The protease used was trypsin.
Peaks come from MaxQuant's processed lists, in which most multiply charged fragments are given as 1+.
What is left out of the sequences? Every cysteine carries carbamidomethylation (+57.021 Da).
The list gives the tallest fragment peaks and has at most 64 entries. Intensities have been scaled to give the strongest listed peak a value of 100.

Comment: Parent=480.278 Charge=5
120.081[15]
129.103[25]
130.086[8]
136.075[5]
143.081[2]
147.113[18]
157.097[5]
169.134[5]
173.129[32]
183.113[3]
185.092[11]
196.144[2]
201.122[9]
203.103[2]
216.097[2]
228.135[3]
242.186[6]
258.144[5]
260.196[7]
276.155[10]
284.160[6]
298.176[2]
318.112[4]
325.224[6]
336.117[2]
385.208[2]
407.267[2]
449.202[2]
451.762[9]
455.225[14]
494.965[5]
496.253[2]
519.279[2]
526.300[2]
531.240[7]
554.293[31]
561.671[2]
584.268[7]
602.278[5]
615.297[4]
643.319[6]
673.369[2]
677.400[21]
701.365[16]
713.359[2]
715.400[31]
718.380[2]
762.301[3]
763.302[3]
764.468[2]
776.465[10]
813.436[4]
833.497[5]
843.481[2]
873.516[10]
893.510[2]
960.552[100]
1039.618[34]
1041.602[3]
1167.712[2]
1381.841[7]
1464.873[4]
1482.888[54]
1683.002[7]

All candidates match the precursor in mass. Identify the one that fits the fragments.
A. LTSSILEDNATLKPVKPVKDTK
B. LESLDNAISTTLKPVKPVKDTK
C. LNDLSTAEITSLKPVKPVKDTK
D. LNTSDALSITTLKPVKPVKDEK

Answer: D, LNTSDALSITTLKPVKPVKDEK. b and y ions with a match: 1 for A, 1 for B, 4 for C and 12 for D.

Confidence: secure
Annotation: 129.103: y(1)-18, 130.086: y(1)-17, 147.113: y(1), 228.135: b(2), 258.144: y(2)-18, 276.155: y(2), 325.224: KPV internal, 494.965: y(13)^3, 519.279: y(4), 531.240: b(5), 584.268: b(6)-18, 602.278: b(6), 715.400: y(6), 833.497: y(15)-17^2, 1039.618: y(9), 1167.712: y(10), 1381.841: y(12), 1464.873: y(13)-18, 1482.888: y(13)